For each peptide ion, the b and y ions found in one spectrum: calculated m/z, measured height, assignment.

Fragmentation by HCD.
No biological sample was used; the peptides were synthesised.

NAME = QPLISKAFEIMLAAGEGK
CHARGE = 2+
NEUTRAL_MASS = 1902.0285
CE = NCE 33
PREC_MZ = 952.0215
147.113 : 0.18 y_1
204.134 : 0.59 y_2
333.177 : 0.15 y_3
339.203 : 0.40 b_3
390.198 : 0.92 y_4
461.235 : 1.00 y_5
532.273 : 0.71 y_6
645.357 : 0.17 y_7
776.397 : 0.47 y_8
889.481 : 0.16 y_9
1018.524 : 0.70 y_10
1165.592 : 0.54 y_11
1236.629 : 0.39 y_12
1451.756 : 0.28 y_14

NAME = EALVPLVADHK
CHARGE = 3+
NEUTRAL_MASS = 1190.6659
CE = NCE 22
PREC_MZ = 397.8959
142.589 : 0.01 y_2(2+)
147.113 : 0.01 y_1
200.103 : 0.01 y_3(2+)
201.087 : 0.01 b_2
235.622 : 0.01 y_4(2+)
284.172 : 0.08 y_2
285.156 : 0.01 y_5(2+)
314.171 : 0.01 b_3
341.698 : 0.01 y_6(2+)
390.224 : 1.00 y_7(2+)
399.199 : 0.01 y_3
413.239 : 0.02 b_4
439.758 : 0.17 y_8(2+)
470.236 : 0.08 y_4
510.292 : 0.01 b_5
531.819 : 0.01 y_10(2+)
569.304 : 0.11 y_5
623.376 : 0.01 b_6
682.388 : 0.03 y_6
779.441 : 0.04 y_7
878.509 : 0.01 y_8

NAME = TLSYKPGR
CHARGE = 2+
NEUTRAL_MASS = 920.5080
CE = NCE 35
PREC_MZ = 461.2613
175.119 : 0.30 y_1
215.139 : 0.33 b_2
232.140 : 0.05 y_2
302.171 : 0.04 b_3
310.679 : 0.04 y_5(2+)
329.193 : 0.43 y_3
354.195 : 0.38 y_6(2+)
410.737 : 0.14 y_7(2+)
457.288 : 0.22 y_4
620.352 : 0.25 y_5
707.383 : 1.00 y_6

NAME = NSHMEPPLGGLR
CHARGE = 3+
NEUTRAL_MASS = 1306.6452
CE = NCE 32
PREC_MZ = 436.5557
175.119 : 0.18 y_1
201.627 : 0.01 y_4(2+)
288.203 : 0.02 y_2
300.116 : 0.04 b_5(2+)
306.695 : 0.06 y_6(2+)
339.141 : 0.19 b_3
345.224 : 0.06 y_3
348.642 : 0.19 b_6(2+)
355.221 : 0.07 y_7(2+)
397.169 : 0.09 b_7(2+)
402.246 : 1.00 y_4
470.182 : 0.12 b_4
515.330 : 0.47 y_5
599.224 : 0.39 b_5
612.383 : 0.39 y_6
696.277 : 0.25 b_6
709.436 : 0.04 y_7
838.478 : 0.01 y_8